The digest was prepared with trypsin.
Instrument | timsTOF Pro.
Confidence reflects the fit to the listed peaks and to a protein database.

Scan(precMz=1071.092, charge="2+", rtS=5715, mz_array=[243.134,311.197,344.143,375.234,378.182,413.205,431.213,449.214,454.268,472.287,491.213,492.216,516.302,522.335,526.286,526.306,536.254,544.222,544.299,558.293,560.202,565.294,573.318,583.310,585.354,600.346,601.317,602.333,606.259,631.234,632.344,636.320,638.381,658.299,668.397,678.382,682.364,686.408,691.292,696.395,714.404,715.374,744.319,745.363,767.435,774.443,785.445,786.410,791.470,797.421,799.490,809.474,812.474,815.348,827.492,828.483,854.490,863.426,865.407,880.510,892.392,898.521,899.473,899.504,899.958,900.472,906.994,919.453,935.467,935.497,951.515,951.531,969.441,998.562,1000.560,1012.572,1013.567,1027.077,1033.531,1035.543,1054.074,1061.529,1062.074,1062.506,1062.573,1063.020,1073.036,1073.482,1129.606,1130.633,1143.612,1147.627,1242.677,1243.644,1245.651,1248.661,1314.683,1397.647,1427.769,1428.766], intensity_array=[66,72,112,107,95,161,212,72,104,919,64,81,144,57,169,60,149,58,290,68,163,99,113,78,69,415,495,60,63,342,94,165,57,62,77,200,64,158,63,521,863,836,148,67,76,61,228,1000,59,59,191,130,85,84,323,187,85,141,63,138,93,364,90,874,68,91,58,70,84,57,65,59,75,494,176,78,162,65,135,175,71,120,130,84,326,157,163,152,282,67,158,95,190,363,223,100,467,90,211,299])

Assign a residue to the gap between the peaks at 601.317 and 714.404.
The difference is 113.087, which corresponds to leucine or isoleucine (L/I), residue mass 113.084.

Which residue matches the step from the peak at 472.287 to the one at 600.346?
Measured gap 128.059 versus residue mass 128.059: a match to glutamine (Q).

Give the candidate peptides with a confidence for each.
IESTLGLLANMVLADQPTVR
Confidence: near certain, 99%

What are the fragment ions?
y3 (375.234); y4 (472.287); y5 (600.346); y6 (715.374); y7 (786.410); y8 (899.504); y9 (998.562); y10 (1129.606); y11 (1243.644); y12 (1314.683); y13 (1427.769); b2 (243.134); b4 (431.213); b5 (544.299); b6 (601.317); b7 (714.404); b8 (827.492); b9 (898.521); b10 (1012.572); b11 (1143.612); b12 (1242.677); b4-H2O (413.205); b5-H2O (526.286); b6-H2O (583.310); b7-H2O (696.395); b8-H2O (809.474); b9-H2O (880.510); a5 (516.302); a7 (686.408); a8 (799.490); precursor-H2O(2+) (1062.074); precursor-NH3(2+) (1062.573); y13 isotope (1428.766)
Another precursor seems to contribute: DDLFNTNATIVADLVSAC(cam)AK [z=2] - b3 (344.143); y3 (378.182); b4 (491.213); y8 (863.426); y10 (1033.531)